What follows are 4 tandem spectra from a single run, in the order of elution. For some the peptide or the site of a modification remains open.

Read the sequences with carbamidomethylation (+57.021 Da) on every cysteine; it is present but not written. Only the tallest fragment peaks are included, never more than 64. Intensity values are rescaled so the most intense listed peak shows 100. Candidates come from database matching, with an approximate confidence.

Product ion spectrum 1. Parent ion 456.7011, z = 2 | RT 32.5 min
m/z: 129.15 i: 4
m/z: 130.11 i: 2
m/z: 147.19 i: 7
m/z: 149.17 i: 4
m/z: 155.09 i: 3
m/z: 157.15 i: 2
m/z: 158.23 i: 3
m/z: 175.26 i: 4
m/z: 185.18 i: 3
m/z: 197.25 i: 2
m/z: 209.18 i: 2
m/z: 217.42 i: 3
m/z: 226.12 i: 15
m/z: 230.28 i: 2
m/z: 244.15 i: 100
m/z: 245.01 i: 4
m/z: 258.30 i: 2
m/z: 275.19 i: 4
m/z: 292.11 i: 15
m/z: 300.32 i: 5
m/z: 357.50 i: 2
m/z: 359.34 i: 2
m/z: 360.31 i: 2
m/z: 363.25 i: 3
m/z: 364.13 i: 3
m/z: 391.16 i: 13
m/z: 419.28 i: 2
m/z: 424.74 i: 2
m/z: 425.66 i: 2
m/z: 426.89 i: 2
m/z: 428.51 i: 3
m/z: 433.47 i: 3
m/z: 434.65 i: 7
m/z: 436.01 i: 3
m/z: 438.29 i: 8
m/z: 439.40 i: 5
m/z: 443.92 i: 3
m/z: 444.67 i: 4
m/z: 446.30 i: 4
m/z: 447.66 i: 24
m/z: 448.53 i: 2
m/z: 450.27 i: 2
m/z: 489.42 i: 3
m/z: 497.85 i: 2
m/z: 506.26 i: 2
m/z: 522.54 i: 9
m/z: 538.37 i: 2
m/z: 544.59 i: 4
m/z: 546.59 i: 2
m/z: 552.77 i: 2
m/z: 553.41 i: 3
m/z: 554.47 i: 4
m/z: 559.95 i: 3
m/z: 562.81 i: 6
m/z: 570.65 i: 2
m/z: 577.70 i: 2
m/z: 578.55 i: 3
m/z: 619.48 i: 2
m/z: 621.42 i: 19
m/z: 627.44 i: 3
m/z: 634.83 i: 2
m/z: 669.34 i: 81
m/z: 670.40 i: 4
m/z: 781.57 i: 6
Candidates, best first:
#1 MCVYDPK 99%
Explained peaks: 244.15 y2 | 669.34 b5 | 447.66 p-H2O++ | 621.42 y5 | 292.11 b2 | 226.12 y2-H2O | 391.16 b3 | 522.54 y4 | 147.19 y1 | 781.57 y6 | 129.15 y1-H2O | 670.40 b5 13C | 363.25 a3 | 359.34 y3

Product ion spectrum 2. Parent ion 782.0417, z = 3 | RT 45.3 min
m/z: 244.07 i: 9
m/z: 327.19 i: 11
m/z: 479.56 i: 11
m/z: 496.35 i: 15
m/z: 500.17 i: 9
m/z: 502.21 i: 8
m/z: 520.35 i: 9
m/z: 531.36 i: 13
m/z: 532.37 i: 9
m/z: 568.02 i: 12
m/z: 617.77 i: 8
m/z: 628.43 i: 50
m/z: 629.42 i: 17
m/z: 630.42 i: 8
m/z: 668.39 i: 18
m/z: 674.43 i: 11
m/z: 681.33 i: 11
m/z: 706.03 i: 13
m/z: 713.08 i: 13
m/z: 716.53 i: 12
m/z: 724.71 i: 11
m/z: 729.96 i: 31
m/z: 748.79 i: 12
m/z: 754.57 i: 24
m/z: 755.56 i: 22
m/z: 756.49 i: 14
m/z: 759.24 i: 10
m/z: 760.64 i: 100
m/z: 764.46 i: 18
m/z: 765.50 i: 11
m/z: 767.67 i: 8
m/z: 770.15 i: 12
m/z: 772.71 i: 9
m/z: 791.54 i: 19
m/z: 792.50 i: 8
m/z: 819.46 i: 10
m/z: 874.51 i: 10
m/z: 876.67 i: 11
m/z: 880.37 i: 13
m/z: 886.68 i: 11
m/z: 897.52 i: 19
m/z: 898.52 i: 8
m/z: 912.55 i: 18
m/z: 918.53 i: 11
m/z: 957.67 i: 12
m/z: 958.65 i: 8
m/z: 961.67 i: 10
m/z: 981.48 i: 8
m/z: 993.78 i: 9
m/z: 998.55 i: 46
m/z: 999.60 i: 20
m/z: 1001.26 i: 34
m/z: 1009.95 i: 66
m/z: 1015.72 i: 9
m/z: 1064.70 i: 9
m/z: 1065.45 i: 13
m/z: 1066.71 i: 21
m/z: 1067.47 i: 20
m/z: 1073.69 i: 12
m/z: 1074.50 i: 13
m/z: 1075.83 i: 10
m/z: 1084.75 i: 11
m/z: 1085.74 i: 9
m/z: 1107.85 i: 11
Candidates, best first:
#1 VLNPSGAKTDTYVTDNGDGTYR 99%
Explained peaks: 1009.95 y19++ | 998.55 y9 | 729.96 y13-H2O++ | 1066.71 y20++ or b11-H2O | 999.60 y9 13C | 897.52 y8 | 668.39 y6 | 764.46 y7-H2O | 496.35 y4 | 1084.75 b11 | 681.33 y12++ | 765.50 y7-H2O 13C | 724.71 b14++ | 327.19 b3 | 898.52 y8 13C | 981.48 y9-NH3 | 767.67 b8

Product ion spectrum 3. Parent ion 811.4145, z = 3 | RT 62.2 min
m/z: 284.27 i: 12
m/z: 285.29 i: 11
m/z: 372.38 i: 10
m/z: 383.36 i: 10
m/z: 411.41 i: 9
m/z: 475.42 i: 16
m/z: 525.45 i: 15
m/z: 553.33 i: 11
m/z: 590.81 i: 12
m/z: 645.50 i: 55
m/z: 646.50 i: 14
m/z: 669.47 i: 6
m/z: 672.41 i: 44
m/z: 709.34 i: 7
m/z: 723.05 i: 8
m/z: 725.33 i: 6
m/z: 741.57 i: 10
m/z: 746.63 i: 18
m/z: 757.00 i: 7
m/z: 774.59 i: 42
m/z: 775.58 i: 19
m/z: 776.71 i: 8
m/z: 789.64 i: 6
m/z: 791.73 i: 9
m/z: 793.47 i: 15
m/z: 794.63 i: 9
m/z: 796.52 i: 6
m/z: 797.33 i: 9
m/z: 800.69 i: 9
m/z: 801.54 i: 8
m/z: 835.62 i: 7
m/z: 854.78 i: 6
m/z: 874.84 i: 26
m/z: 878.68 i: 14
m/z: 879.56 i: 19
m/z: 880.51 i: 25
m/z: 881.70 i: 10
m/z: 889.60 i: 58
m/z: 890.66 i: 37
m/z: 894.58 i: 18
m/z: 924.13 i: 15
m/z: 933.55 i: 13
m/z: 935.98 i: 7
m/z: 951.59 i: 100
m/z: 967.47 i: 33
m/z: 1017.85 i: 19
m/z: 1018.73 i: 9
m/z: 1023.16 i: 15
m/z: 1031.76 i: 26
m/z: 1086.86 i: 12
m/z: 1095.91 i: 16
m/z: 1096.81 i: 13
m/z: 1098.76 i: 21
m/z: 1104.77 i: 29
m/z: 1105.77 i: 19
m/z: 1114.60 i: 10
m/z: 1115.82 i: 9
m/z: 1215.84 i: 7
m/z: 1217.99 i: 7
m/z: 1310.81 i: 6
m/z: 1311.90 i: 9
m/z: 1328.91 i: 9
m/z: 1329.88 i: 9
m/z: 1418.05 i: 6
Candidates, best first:
#1 AGNEQSVHQYTISKDEPLFLR 99%
Explained peaks: 951.59 b9 | 889.60 y7 | 645.50 y5 | 774.59 y6 | 890.66 y7 13C | 967.47 y16++ | 1104.77 y9 | 1105.77 y9 13C | 775.58 y6 13C | 894.58 b16++ | 1095.91 y18++ | 646.50 y5 13C | 933.55 b9-H2O | 1086.86 y18-H2O++ or y9-H2O | 741.57 y12++ | 1114.60 b10 | 372.38 b4 | 1215.84 b11 | 1217.99 y10 | 1310.81 b12-H2O | 669.47 b7-NH3 | 796.52 y13-H2O++

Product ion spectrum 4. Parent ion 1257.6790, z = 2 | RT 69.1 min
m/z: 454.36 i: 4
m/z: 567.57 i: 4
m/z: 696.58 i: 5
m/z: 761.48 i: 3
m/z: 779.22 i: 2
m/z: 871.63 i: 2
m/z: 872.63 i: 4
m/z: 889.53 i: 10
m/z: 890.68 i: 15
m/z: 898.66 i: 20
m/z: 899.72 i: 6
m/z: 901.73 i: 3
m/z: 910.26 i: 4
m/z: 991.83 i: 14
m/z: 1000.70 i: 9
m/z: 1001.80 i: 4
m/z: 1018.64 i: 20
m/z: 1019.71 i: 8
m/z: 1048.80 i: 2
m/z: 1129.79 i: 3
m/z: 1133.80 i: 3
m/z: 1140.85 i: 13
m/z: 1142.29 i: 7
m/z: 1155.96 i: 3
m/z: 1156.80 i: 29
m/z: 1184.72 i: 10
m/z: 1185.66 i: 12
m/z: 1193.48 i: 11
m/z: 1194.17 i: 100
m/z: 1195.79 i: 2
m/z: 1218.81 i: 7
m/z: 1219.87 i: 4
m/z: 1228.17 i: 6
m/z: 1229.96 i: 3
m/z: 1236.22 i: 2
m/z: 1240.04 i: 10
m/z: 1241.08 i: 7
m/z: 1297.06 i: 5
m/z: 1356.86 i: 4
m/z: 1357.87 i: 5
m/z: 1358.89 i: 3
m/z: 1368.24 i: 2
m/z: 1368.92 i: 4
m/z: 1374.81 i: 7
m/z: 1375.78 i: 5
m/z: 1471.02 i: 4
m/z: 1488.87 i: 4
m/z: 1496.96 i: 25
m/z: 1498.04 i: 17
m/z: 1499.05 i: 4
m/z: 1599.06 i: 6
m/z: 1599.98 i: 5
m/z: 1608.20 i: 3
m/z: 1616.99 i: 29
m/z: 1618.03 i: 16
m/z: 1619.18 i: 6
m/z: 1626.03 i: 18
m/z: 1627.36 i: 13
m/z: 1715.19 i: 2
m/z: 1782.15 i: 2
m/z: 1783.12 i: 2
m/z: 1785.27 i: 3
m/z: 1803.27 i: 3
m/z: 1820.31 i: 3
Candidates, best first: none found

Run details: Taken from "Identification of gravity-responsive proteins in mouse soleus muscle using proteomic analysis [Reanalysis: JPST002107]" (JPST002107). The analysed material came from Mus musculus. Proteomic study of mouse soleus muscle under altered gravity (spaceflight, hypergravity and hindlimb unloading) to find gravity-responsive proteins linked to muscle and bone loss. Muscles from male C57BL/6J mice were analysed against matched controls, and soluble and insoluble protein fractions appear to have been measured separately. Peptides were produced with trypsin as the protease. How were the spectra acquired? On LTQ Orbitrap Elite, using CID. Fragment tolerance: 0.5 m/z.